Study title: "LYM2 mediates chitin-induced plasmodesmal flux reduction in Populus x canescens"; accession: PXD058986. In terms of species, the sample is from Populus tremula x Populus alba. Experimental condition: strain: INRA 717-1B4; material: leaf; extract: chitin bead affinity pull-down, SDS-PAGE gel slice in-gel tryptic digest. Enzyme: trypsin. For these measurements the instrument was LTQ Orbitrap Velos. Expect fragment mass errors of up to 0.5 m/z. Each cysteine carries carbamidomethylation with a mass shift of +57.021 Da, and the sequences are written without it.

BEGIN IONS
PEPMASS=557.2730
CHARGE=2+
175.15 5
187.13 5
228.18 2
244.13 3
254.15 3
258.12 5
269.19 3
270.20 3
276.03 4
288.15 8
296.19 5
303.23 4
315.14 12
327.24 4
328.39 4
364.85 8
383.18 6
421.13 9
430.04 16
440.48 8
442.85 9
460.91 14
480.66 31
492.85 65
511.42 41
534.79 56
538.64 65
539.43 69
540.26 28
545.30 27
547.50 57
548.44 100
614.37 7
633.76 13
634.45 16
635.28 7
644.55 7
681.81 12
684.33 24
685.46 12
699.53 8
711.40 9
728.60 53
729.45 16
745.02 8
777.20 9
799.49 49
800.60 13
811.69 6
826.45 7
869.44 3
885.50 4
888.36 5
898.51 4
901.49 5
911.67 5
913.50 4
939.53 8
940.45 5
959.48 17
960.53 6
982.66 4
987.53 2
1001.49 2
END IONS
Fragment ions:
y1+	175.15
y2+	288.15
y6+	684.33
y7+	799.49
y8+	959.48
y8++	480.66
b3+	315.14
b4+	430.04
b5+	545.30
b8+	826.45
b9+	939.53
p-H2O++	548.44
y6+ iso1	685.46
y7+ iso1	800.60
b9+ iso1	940.45
y8+ iso1	960.53
Sequences that fit: {"GPCDS[+27.9949]PALIR": "90%"}
PTMs: formylation on S5 | Molecular formula: C46H76N14O16S | Theoretical neutral mass: 1112.5284 Da | Matched intensity: 33% | Backbone bonds with an ion: 6 of 9 | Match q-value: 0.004 | Stretches of unproven order: G1-P2, P6-L8